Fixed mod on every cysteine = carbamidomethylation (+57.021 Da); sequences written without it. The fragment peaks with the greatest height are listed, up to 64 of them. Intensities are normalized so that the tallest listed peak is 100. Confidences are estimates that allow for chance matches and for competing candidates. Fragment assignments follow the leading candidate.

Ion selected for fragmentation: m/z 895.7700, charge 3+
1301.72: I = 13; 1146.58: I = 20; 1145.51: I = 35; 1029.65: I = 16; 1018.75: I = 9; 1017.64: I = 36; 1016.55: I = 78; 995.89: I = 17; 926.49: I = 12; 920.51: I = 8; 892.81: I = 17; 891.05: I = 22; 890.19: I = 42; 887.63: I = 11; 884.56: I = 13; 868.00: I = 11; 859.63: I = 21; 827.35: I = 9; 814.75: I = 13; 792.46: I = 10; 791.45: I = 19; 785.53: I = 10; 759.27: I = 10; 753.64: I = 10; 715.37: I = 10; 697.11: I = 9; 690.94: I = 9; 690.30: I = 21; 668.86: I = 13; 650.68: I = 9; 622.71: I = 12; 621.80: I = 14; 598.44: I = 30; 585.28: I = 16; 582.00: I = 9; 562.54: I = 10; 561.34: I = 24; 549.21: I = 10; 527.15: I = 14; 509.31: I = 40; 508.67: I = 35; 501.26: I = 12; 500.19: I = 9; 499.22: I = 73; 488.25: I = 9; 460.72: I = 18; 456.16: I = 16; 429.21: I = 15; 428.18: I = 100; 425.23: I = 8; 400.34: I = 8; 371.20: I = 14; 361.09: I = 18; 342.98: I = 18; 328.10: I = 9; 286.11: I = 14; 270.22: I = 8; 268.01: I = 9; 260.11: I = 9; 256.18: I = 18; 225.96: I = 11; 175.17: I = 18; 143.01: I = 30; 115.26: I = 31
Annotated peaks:
y1 +R 175.17
y2 +W 361.09
y4 +TV 561.34
y5 +E 690.30
y6 +T 791.45
y8 +PQ 1016.55
y8^2 508.67
y9 +E 1145.51
y11 +GV 1301.72
y12^2 +Q 715.37
b1 +[Carbamyl]-V 143.01
b2 +L 256.18
b3 +D 371.20
b4 +G 428.18
b5 +A 499.22
b6 +V 598.44
b4 M+1 429.21
b5 M+1 500.19
y6 M+1 792.46
y8 M+1 1017.64
y9 M+1 1146.58
Rank 1: [Carbamyl]-VLDGAVCVLDGNQGVEPQTETVWR [fairly high]
Mods: carbamylation on the N-terminus
Chemical formula: C114H181N33O40S
Monoisotopic mass: 2684.2864 Da
Mass error: +0.6 ppm
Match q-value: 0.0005
Protein match: Elongation factor G (fusA, A9W4P8)
Position in protein: 98-121
Neutral mass: 2684.288 Da

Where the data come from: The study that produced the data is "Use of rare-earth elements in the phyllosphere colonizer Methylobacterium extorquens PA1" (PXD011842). The material is from Methylorubrum extorquens PA1. Conditions of this sample: strain: PA1; material: bacterial cells. Proteolysis: trypsin. Instrument: Orbitrap Fusion; fragmentation: HCD. MS2 resolution: low (0.5 m/z tolerance).